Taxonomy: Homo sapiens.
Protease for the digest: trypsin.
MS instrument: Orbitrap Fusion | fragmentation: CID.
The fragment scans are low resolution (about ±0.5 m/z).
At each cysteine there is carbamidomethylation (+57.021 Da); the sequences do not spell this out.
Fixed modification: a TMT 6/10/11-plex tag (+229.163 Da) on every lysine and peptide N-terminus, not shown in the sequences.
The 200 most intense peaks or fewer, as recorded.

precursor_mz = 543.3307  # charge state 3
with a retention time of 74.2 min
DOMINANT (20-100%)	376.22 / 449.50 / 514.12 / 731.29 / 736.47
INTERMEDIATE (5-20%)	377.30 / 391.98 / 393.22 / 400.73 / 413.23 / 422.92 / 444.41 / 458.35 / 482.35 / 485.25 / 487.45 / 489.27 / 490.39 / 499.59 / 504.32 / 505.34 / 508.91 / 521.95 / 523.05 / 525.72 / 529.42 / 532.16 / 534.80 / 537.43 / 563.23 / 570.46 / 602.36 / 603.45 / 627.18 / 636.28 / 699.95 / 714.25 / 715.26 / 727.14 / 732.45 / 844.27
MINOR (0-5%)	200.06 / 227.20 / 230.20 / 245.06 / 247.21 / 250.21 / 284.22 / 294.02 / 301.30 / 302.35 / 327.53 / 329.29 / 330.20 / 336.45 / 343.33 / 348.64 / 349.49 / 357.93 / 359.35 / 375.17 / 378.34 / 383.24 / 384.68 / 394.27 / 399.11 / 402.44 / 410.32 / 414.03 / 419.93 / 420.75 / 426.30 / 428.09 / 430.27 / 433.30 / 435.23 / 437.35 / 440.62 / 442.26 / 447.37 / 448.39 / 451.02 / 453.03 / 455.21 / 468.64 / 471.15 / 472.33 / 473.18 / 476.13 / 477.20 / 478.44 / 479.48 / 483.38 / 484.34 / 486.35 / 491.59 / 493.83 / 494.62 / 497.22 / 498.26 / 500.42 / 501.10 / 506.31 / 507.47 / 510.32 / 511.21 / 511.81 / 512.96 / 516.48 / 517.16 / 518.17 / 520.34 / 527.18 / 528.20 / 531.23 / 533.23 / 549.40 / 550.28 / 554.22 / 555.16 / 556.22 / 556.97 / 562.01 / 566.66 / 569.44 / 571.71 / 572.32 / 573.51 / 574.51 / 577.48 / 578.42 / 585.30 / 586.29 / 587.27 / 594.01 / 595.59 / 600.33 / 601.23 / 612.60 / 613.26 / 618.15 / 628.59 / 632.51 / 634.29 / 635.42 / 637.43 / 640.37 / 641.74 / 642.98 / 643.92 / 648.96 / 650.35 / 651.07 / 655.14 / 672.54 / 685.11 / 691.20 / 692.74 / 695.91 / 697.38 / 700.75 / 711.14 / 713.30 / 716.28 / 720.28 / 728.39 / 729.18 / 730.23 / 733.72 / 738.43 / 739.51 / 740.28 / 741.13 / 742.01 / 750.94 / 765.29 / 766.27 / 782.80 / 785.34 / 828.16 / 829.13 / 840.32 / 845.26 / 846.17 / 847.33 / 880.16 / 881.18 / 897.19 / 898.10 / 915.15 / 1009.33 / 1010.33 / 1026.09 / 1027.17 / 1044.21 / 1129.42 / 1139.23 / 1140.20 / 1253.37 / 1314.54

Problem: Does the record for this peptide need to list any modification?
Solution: No modifications to list.

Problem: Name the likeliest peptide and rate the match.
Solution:
1) IRPGEDELLK, almost certain

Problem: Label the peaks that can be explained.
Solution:
- y1, 376.22
- y1 13C, 377.30
- b6(2+), 449.50
- y2, 489.27
- y2 13C, 490.39
- b7(2+), 514.12
- prec-H2O(3+), 537.43
- b8(2+), 570.46
- y3-NH3, 585.30
- y3, 602.36
- b9(2+), 627.18
- y4, 731.29
- y4 13C, 732.45

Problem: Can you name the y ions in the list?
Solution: y1, y2, y3 and y4.